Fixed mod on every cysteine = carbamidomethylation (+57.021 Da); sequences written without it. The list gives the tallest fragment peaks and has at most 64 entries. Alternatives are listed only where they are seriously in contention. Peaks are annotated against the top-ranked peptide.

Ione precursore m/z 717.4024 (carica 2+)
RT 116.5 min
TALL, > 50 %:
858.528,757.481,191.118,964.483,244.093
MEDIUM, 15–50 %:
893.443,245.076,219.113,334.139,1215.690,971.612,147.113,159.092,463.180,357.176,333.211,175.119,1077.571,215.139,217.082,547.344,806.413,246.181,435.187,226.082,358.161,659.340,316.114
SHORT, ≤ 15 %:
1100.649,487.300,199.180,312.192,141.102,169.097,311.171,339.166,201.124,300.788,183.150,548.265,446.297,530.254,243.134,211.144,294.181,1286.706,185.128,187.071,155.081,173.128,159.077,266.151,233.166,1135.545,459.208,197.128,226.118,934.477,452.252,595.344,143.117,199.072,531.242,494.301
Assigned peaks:
147.113	y1 +K
246.181	y2 +V
333.211	y3 +S
446.297	y4 +I
547.344	y5 +T
757.481	y7 +PI
858.528	y8 +T
971.612	y9 +I
1100.649	y10 +E
1215.690	y11 +N[Deamidated]
1286.706	y12 +A
219.113	b2 +FA
334.139	b3 +N[Deamidated]
463.180	b4 +E
191.118	a2
435.187	a4
159.077	internal AN[Deamidated]-28
173.128	internal IS-28
183.150	internal PI-28
187.071	internal AN[Deamidated]
197.128	internal IT-18
201.124	internal IS
211.144	internal PI
215.139	internal IT
217.082	internal N[Deamidated]E-28
243.134	internal EI
245.076	internal N[Deamidated]E
294.181	internal ITP-18
312.192	internal ITP
316.114	internal AN[Deamidated]E
358.161	internal N[Deamidated]EI
459.208	internal N[Deamidated]EIT
Sequences that fit:
  FAN[Deamidated]EITPITISVK: 99%
Mods: deamidation on N3
Chemical formula: C66H108N14O21
Theoretical neutral mass: 1432.7813 Da
Precursor mass error: +6.2 ppm
Bonds covered: 11 of 12
Protein match: Acetyl-CoA acetyltransferase, mitochondrial (Acat1, P17764)
Position in protein: 228-240
Residues whose order the peaks leave open: P7-I8

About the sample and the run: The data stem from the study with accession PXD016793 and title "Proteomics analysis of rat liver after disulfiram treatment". Sampled organism(s): Rattus norvegicus. Recorded for this sample: strain: Sprague-Dawley; material: liver; treatment: none (standard diet alone); dose: 0 mg/kg body weight; medium: standard diet; time: 12 weeks. enzyme=trypsin. Note that the data were acquired on Q Exactive with HCD fragmentation.